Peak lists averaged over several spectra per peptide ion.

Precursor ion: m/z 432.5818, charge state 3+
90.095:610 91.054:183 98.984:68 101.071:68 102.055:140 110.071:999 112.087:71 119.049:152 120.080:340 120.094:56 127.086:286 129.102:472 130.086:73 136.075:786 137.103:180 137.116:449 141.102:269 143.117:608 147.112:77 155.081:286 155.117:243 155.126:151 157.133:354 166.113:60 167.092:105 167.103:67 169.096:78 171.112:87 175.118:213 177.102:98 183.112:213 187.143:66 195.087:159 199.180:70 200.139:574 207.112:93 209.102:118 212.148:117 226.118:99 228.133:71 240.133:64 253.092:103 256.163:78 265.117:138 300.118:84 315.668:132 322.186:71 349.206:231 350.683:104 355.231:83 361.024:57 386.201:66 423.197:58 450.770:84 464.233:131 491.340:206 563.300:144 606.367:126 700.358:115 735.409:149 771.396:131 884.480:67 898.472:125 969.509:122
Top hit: NIAIIAHVDHGK(+8)
Posterior probability: 0.99
Modifications: a heavy SILAC label on K12
Molecular formula: C51[13C]6H94N16[15N]2O16
Intensity explained: 29%
Cleavages seen: 9 of 11
Source protein: Large ribosomal subunit assembly factor BipA (bipA, P0DTT0)
Position in protein: 7-18
Organism: Escherichia coli
Order not fixed by the main ion series: N1-I2, A3-I4
What each peak is: 110.07 -> imm. H; 137.12 -> y1-18; 155.13 -> y1; 200.14 -> a2; 212.15 -> y2; 228.13 -> b2; 322.19 -> int. IAH; 349.21 -> y3; 350.68 -> y6^2; 386.20 -> y7^2; 423.20 -> int. AHVD; 464.23 -> y4; 563.30 -> y5; 700.36 -> y6; 771.40 -> y7; 884.48 -> y8

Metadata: Taxonomy: Escherichia coli. Dissociation method: HCD.